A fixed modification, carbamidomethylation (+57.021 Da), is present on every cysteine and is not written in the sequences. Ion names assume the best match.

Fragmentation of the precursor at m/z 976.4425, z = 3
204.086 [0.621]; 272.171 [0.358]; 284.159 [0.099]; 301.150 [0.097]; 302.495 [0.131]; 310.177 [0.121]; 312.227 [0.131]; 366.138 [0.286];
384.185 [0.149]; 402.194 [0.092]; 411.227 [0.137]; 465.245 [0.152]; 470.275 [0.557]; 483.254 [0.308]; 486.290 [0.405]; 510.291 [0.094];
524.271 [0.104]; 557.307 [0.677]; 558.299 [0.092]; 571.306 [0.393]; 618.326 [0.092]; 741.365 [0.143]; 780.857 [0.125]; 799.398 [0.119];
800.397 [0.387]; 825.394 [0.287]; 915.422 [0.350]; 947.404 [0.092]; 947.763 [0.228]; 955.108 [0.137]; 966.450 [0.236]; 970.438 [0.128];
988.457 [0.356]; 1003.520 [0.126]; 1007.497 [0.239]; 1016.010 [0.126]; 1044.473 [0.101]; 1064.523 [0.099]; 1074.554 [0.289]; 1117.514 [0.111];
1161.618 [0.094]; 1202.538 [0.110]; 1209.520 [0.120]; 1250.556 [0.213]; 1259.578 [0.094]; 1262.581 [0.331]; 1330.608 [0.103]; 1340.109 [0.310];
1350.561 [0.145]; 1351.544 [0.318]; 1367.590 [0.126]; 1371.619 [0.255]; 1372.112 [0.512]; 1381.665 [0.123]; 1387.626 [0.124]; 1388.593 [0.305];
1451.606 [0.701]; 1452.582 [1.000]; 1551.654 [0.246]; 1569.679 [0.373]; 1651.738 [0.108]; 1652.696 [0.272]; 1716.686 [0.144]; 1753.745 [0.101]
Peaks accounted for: 310.177 [y2 +YK], 411.227 [y3 +T], 510.291 [y4 +V], 825.394 [y7 +GEE], 988.457 [y8 +Y], 1117.514 [y9 +Q(deam)], 1367.590 [y11 +SY], 1569.679 [y13 +SD], 1716.686 [y14 +M(ox)], 1202.538 [y21²⁺], 1372.112 [y24²⁺ +PEI], 524.271 [b5], 1003.520 [b10], 1074.554 [b11 +A], 780.857 [b15²⁺], 970.438 [b18²⁺ +SYQ(deam)], 1209.520 [b22²⁺], 1262.581 [y10-H2O], 1350.561 [y11-NH3], 1551.654 [y13-H2O], 1652.696 [y14-CH4SO], 1340.109 [y24-CH4SO²⁺], 1250.556 [b23-NH3²⁺], 955.108 [precursor-CH4SO³⁺]
Call: SPPEISHGVVAHM(ox)SDSYQ(deam)YGEEVTYK
Match confidence: firm
Runners-up: none in contention
Molecular formula: C128H187N31O46S; Monoisotopic mass: 2926.2967 Da; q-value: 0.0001; Source protein: Complement factor H (CFH, P08603); Taxon: Homo sapiens; Precursor neutral mass: 2926.306 Da

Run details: The specimen is from Homo sapiens. Enzymatic digestion was performed using trypsin. MS instrument: Q Exactive HF.